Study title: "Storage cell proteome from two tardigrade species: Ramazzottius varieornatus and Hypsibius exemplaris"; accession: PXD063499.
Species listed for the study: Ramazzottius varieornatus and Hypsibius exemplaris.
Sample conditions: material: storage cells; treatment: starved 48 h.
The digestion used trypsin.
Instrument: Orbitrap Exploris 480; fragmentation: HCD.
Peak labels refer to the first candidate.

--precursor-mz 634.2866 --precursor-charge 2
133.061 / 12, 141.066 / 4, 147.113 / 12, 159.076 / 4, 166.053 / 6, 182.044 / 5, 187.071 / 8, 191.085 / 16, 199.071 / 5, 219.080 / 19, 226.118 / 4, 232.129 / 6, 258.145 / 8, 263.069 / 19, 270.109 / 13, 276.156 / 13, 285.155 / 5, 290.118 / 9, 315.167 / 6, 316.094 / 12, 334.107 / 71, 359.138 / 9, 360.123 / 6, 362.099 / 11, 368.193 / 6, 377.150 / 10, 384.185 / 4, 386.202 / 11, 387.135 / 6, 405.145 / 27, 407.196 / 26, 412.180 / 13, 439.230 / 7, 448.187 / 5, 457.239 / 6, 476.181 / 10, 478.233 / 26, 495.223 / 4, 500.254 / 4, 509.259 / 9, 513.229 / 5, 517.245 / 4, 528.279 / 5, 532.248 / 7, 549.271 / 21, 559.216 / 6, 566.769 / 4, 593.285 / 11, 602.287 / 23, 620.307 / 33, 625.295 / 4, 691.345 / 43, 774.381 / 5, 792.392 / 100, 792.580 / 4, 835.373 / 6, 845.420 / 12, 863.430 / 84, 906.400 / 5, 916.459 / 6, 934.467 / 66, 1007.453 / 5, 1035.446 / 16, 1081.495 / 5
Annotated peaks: y1 +K at 147.113; y2 +E at 276.156; y3 +M at 407.196; y4 +A at 478.233; y5 +A at 549.271; y6 +A at 620.307; y7 +A at 691.345; y8 +T at 792.392; y9 +A at 863.430; y10 +A at 934.467; y11 +M[+15.9949] at 1081.495; b2 +AD at 187.071; b3 +M[+15.9949] at 334.107; b4 +A at 405.145; b5 +A at 476.181; y2-H2O at 258.145; y5-NH3 at 532.248; y8-H2O at 774.381; y9-H2O at 845.420; y10-H2O at 916.459; b3-CH4SO at 270.109; b3-H2O at 316.094; b4-H2O at 387.135; b5-CH4SO at 412.180; b6-CH4SO at 513.229; b6-H2O at 559.216; a2 at 159.076; a4 at 377.150; a5 at 448.187; parent-CH4SO++ at 602.287; internal-M[+15.9949]A-CO at 191.085; internal-M[+15.9949]A at 219.080; internal-DM[+15.9949] at 263.069; internal-AAAA at 285.155; internal-M[+15.9949]AA at 290.118; internal-AATA at 315.167
Ranking:
1. ADM[+15.9949]AATAAAAMEK [0.99]
Elemental formula: C50H86N14O20S2; Calculated mass: 1266.5584 Da; Precursor error: +0.2 ppm; Protein: UPAR/Ly6 domain-containing protein (RvY_17108-1, A0A1D1W1V6); Precursor neutral mass: 1266.559 Da